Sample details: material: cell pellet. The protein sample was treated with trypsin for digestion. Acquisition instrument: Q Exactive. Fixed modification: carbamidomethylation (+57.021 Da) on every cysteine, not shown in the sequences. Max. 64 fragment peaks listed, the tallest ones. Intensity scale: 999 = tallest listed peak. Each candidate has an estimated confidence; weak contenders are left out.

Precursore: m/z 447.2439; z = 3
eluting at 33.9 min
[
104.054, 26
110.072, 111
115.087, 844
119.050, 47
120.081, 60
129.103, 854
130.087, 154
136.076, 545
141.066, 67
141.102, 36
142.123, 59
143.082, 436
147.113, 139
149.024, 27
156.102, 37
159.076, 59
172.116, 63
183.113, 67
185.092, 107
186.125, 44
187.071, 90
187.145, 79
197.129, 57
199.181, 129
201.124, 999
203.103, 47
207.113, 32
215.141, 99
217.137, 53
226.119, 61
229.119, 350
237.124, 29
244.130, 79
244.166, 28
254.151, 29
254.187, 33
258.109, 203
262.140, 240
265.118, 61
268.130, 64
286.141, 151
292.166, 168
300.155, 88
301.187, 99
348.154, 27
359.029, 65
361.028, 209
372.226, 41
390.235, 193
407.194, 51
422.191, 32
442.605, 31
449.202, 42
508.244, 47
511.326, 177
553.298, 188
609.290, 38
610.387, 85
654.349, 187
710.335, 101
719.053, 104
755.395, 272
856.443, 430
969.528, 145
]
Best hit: AADLLTTTYKDK
ID confidence: 99%
PTMs: none
Formula: C59H98N14O21
Calculated monoisotopic mass: 1338.7031 Da
Error: +5.0 ppm
Matched intensity: 77%
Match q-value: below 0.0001
Observed mass: 1338.710 Da
Order not fixed by the main ion series: none
Annotation:
115.09 → a2+
129.10 → y1-H2O+
130.09 → y1-NH3+
136.08 → imm(Y)
143.08 → b2+
147.11 → y1+
159.08 → int. AD-CO
185.09 → int. TT-H2O
187.07 → int. AD
187.15 → int. LT-CO
197.13 → int. LT-H2O
201.12 → int. DL-CO
203.10 → int. TT
215.14 → int. LT
229.12 → int. DL
237.12 → int. TY-CO
244.13 → y2-H2O+
258.11 → b3+
262.14 → y2+
265.12 → int. TY
292.17 → int. YK
300.16 → int. ADL
372.23 → y3-H2O+
390.24 → y3+
407.19 → int. YKD
508.24 → int. TYKD
553.30 → y4+
654.35 → y5+
755.40 → y6+
856.44 → y7+
969.53 → y8+